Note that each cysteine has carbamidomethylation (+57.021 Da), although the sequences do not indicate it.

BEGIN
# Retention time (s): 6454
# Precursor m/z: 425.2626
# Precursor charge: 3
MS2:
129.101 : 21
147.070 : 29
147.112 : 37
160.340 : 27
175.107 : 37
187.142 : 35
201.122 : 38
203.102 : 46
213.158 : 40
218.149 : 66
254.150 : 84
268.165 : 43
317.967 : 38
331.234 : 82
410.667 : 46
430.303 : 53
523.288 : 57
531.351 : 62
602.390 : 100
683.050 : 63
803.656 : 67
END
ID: TTLTAAIATVLAK (prob. 99%)
Elemental formula: C57H104N14O18; Monoisotopic mass: 1272.7653 Da; Precursor mass error: +0.5 ppm; Share of listed intensity explained: 54%; Cleavages seen: 7 of 12; Protein match: Elongation factor Tu (tuf, P64028); Protein positions: 26-38; Observed mass: 1272.766 Da; Order taken from the database: L3-I7
Assigned peaks:
- y6, 602.390
- y3, 331.234
- y2, 218.149
- y5, 531.351
- y4, 430.303
- b2, 203.102
- internal VL, 213.158
- y2-NH3, 201.122
- y1, 147.112
- a2, 175.107
- y1-H2O, 129.101

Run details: The sample was sourced from Staphylococcus aureus. For digestion, trypsin was used. Note that the instrument was Orbitrap Fusion Lumos.